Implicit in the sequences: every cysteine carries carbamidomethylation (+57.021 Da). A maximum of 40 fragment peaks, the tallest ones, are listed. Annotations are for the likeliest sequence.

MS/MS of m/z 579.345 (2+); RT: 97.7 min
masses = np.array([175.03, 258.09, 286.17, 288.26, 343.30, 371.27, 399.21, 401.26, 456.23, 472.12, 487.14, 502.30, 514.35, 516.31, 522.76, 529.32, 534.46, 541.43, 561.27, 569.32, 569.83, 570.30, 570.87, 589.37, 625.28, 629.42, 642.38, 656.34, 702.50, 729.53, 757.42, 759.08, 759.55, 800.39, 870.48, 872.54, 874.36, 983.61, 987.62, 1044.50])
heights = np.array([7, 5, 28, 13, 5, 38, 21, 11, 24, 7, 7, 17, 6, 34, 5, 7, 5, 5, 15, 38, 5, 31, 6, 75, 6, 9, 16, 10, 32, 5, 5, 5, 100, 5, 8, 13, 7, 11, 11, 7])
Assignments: 175.03: y1 +R | 288.26: y2 +I | 401.26: y3 +L | 502.30: y4 +T | 589.37: y5 +S | 702.50: y6 +L | 759.55: y7 +G | 872.54: y8 +L | 987.62: y9 +D | 1044.50: y10 +G | 522.76: y10 2+ | 286.17: b3 +IGD | 399.21: b4 +L | 456.23: b5 +G | 569.32: b6 +L | 656.34: b7 +S | 757.42: b8 +T | 870.48: b9 +L | 983.61: b10 +I | 258.09: a3 | 371.27: y7-H2O 2+ or a4
Proposed peptide: IGDLGLSTLIR
Est. probability: 0.99
Alternatives: none in contention
Chemical formula: C51H92N14O16
Calculated monoisotopic mass: 1156.6816 Da
Share of listed intensity explained: 72%
Bonds covered: 10 of 10
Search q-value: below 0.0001
Species: Prymnesium parvum

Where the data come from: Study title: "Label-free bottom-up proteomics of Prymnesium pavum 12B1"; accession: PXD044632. Material from Prymnesium parvum was analysed. Digestion: trypsin. How were the spectra acquired? On Orbitrap Fusion, using CID. Fragments were measured at unit resolution, so match them within 0.5 m/z.